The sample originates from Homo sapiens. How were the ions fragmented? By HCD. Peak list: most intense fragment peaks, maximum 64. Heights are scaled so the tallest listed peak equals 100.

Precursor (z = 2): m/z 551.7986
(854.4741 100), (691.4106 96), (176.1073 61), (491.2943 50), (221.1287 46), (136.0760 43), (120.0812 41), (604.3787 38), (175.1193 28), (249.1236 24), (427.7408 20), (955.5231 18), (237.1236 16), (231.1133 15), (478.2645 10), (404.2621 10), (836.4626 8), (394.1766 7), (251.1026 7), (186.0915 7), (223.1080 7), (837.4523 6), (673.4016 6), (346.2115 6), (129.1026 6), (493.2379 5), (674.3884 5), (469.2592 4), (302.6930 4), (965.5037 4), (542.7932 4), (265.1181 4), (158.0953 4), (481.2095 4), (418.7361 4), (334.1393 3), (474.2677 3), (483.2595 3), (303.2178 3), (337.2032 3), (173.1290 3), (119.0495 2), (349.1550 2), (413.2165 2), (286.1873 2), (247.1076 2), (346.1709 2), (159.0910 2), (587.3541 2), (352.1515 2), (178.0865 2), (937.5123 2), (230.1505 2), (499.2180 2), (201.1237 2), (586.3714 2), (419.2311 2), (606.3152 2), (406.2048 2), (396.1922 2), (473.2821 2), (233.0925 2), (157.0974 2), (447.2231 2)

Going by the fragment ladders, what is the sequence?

The precursor at m/z 551.7986, charge 2+, has a neutral mass of 1101.583 Da.

y ladder, read from the C-terminal end, beginning with water plus a proton (19.018):
y1 175.1193: +156.1015 = R
y2 303.2178: +128.0985 = K
y3 404.2621: +101.0443 = T
y4 491.2943: +87.0322 = S
y5 604.3787: +113.0844 = L/I
y6 691.4106: +87.0319 = S
y7 854.4741: +163.0635 = Y
y8 955.5231: +101.0490 = T
From the last y ion to the whole peptide (MH+): 147.07 = F

Start at 1.007 (a proton) and follow the b series from the N-terminus:
b2 249.1236: +248.1163 = perhaps F + T (order unknown)
b4 499.2180: +250.0944 = perhaps S + Y (order unknown)

The peptide FTYSLSTKR is the match, with a theoretical mass of 1101.582 Da. Telling L from I takes more than these masses.

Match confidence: 0.99
Annotated peaks: 120.0812 is immonium F, 136.0760 is immonium Y, 158.0953 is y1-NH3+, 173.1290 is int(SL-CO), 175.1193 is y1+, 201.1237 is int(SL), 221.1287 is a2+, 223.1080 is int(YS-CO), 230.1505 is int(TK), 231.1133 is b2-H2O+, 233.0925 is int(YS-H2O), 237.1236 is int(TY-CO), 247.1076 is int(TY-H2O), 249.1236 is b2+, 251.1026 is int(YS), 265.1181 is int(TY), 286.1873 is y2-NH3+, 302.6930 is y5++, 303.2178 is y2+, 334.1393 is int(TYS-H2O), 337.2032 is y6-H2O++, 346.2115 is y6++, 352.1515 is int(TYS), 394.1766 is b3-H2O+, 404.2621 is y3+, 418.7361 is y7-H2O++, 419.2311 is y7-NH3++, 427.7408 is y7++, 469.2592 is y8-H2O++, 473.2821 is y4-H2O+, 474.2677 is y4-NH3+, 478.2645 is y8++, 481.2095 is b4-H2O+, 491.2943 is y4+, 499.2180 is b4+, 542.7932 is p-H2O++, 586.3714 is y5-H2O+, 587.3541 is y5-NH3+, 604.3787 is y5+, 673.4016 is y6-H2O+, 674.3884 is y6-NH3+, 691.4106 is y6+, 836.4626 is y7-H2O+, 837.4523 is y7-NH3+, 854.4741 is y7+, 937.5123 is y8-H2O+, 955.5231 is y8+